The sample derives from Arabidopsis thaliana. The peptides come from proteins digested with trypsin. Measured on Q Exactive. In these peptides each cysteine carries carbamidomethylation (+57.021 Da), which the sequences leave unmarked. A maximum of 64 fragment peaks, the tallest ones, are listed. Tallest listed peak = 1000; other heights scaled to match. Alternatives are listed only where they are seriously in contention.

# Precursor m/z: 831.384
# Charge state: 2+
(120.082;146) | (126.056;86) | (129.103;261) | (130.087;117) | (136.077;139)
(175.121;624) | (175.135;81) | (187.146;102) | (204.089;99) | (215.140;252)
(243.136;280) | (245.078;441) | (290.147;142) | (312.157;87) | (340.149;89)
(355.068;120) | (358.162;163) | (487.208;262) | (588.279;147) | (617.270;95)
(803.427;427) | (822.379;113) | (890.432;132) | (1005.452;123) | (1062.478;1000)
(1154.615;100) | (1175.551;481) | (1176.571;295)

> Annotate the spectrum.
y1 at 175.121, int LE-CO at 215.140, int LE at 243.136, b2 at 245.078, y2 at 290.147, b3-H2O at 340.149, b3 at 358.162, b4 at 487.208, y10^2 at 588.279, prec-H2O^2 at 822.379, y7 at 890.432, y8 at 1005.452, y9 at 1062.478, y10 at 1175.551

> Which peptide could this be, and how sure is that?
EDLELGDEDEVKDR [99%]

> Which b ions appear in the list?
b2, b3 and b4.

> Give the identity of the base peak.
Ion: y9. m/z: 1062.478. Corresponds to the last 9 residues (GDEDEVKDR), charge 1+.

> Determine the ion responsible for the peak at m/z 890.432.
The identity of the m/z 890.432 peak is y7: the last 7 residues (EDEVKDR), charge 1+.

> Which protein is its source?
Heat shock protein 90-5, chloroplastic (HSP90-5, Q9SIF2), residues 590 to 603 (not unique: other genes encoding it, 2).